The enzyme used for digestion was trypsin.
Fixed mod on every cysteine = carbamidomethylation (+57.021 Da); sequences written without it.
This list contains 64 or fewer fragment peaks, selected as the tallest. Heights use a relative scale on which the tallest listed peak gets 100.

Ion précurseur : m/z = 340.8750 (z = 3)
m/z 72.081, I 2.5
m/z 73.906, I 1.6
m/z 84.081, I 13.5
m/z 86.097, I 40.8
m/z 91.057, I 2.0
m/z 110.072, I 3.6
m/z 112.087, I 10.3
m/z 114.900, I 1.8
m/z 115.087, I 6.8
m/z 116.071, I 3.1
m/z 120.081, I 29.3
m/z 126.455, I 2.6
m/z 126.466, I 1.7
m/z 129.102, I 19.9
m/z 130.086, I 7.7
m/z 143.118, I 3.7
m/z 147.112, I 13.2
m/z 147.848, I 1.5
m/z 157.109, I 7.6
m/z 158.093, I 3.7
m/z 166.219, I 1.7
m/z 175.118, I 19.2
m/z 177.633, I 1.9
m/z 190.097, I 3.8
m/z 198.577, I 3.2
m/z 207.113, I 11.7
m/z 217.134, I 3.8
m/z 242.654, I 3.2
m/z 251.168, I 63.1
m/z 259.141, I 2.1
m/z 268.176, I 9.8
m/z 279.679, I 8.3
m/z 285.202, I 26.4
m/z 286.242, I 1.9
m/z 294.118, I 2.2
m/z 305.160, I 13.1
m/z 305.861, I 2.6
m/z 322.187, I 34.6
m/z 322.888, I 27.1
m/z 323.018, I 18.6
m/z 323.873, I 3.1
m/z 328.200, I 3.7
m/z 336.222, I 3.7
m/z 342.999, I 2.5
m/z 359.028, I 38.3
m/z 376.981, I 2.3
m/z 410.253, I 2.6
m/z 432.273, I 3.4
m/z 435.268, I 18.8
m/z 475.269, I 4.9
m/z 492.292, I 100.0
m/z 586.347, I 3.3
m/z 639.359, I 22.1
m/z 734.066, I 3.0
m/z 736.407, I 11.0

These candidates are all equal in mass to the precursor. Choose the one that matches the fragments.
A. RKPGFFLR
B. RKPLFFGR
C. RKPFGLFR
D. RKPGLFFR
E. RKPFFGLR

RKPFGLFR (C). Count the b and y ions that match: 6 for A, 4 for B, 8 for C, 5 for D and 5 for E.

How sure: 0.99
Fragment assignments:
* 175.12 = y(1)
* 322.19 = y(2)
* 435.27 = y(3)
* 492.29 = y(4)
* 639.36 = y(5)
* 736.41 = y(6)
* 285.20 = b(2)
* 586.35 = b(5)
* 157.11 = y(1)-H2O
* 158.09 = y(1)-NH3
* 305.16 = y(2)-NH3
* 475.27 = y(4)-NH3
* 268.18 = b(2)-NH3
* 84.08 = K-NH3 immonium
* 86.10 = L/I immonium
* 112.09 = R-NH3 immonium
* 120.08 = F immonium